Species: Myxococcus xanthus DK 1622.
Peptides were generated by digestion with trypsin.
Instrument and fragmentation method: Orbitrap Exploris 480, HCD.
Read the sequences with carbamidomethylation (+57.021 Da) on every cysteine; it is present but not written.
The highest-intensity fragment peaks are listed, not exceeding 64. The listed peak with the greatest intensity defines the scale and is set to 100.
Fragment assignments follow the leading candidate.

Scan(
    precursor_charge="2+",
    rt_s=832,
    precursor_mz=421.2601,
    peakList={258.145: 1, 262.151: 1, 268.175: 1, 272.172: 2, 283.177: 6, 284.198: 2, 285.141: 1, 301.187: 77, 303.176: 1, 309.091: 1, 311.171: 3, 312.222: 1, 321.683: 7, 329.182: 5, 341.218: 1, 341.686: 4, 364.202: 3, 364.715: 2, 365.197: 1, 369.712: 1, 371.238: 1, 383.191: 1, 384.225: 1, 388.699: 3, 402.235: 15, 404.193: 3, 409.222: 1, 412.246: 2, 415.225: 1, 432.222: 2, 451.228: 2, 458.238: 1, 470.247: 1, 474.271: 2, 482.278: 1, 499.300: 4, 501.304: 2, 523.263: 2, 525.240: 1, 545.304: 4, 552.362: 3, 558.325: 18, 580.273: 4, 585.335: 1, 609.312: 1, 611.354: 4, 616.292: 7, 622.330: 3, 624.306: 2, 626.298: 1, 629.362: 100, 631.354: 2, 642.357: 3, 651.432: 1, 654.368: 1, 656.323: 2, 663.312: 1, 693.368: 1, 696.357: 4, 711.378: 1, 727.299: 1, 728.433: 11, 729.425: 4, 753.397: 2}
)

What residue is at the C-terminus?
K (lysine).

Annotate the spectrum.
* 301.187 = y3
* 402.235 = y4
* 501.304 = y5
* 558.325 = y6
* 629.362 = y7
* 728.433 = y8
* 364.715 = y8^2
* 284.198 = b3
* 341.218 = b4
* 283.177 = y3-18
* 384.225 = y4-18
* 611.354 = y7-18
* 258.145 = int(GVT)
* 329.182 = int(AGVT)

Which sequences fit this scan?
* LVAGVTPGK [0.99]

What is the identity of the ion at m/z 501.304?
The ion observed at m/z 501.304 is y5. It represents the last 5 residues (VTPGK), charge 1+.

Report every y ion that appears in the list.
y3, y4, y5, y6, y7 and y8.